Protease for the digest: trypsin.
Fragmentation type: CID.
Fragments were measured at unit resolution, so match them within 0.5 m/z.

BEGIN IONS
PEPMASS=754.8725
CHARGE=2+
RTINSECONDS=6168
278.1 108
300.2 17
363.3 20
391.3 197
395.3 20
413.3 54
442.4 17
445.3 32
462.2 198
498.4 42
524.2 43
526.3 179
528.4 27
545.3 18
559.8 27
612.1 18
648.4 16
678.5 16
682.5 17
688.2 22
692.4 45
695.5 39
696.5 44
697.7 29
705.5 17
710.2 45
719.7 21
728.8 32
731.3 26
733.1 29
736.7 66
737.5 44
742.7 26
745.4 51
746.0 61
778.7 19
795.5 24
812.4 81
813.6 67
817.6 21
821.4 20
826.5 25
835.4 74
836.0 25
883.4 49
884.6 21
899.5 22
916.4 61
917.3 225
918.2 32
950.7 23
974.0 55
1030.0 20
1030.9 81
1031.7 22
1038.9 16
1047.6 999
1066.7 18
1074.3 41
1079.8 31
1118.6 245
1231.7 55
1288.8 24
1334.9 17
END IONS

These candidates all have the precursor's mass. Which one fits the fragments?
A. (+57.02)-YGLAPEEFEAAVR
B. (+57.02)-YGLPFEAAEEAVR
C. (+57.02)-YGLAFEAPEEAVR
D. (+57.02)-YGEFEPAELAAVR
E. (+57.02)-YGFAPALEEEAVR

Chosen: A ((+57.02)-YGLAPEEFEAAVR).

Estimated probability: 85%
Marked peaks:
  545.3 y5
  692.4 y6
  821.4 y7
  1047.6 y9
  1118.6 y10
  1231.7 y11
  1288.8 y12
  278.1 b2
  391.3 b3
  462.2 b4
  528.4 y5-NH3
  363.3 a3
  746.0 prec-H2O^2